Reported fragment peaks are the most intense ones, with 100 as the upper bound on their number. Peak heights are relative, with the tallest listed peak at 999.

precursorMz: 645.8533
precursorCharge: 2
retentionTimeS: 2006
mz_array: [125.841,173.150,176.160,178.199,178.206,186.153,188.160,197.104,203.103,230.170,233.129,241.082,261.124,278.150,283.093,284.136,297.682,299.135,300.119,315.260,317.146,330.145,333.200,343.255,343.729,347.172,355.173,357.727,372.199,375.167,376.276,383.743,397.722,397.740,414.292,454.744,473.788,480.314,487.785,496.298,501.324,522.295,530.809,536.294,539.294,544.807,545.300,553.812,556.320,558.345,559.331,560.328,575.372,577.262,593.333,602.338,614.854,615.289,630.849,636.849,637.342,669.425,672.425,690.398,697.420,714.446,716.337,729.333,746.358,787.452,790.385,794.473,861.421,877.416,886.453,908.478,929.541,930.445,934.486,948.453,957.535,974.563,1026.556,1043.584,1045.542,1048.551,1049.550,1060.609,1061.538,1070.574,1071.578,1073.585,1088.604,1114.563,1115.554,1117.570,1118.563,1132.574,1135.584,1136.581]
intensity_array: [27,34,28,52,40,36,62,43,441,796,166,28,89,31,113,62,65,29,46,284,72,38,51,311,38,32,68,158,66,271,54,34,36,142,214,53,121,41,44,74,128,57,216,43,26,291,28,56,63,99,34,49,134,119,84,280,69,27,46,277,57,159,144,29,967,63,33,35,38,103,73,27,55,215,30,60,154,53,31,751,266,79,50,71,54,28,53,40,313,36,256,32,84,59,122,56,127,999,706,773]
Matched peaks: 203.103 (y2 +PS), 317.146 (y3 +N), 577.262 (y5 +PY), 790.385 (y7 +GR), 877.416 (y8 +S), 948.453 (y9 +A), 343.255 (b1 +[TMT6plex]-I), 414.292 (b2 +A), 501.324 (b3 +S), 558.345 (b4 +G), 714.446 (b5 +R), 357.727 (b5^2), 974.563 (b7 +PY), 487.785 (b7^2), 1088.604 (b8 +N), 544.807 (b8^2), 593.333 (b9^2 +P), 299.135 (y3-H2O), 300.119 (y3-NH3), 716.337 (y6-NH3), 930.445 (y9-H2O), 697.420 (b5-NH3), 794.473 (b6-NH3), 397.740 (b6-NH3^2), 957.535 (b7-NH3), 1071.578 (b8-NH3), 536.294 (b8-NH3^2), 315.260 (a1), 1060.609 (a8), 636.849 (prec-H2O^2), 637.342 (prec-NH3^2), 233.129 (internal PY-CO), 261.124 (internal PY), 372.199 (internal ASGR), 375.167 (internal PYN), 230.170 (intact tag)
Best hit: [TMT6plex]-IASGRPYNPS
Conf.: 99%
Chemical formula: C54[13C]4H92N15[15N]O17
Error: -0.8 ppm
Cleavages seen: 8 of 9
Protein: Betaine--homocysteine S-methyltransferase 1 (Bhmt, O35490)
Taxon: Mus musculus
Measured neutral mass: 1289.692 Da
Cleavage: one end was not made by the enzyme
Residues the ladder does not order: P6-Y7

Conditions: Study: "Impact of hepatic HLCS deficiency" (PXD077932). Organism of origin: Mus musculus. Sample details: run type: fraction series; material: liver; genotype: Hlcs floxed; time: 24 h fasted; tmt mix: eGFP-injected control and iCre-injected Hlcs liver knockout; fraction: 15. For digestion, trypsin was used. Recorded with HCD fragmentation (instrument: Orbitrap Fusion Lumos).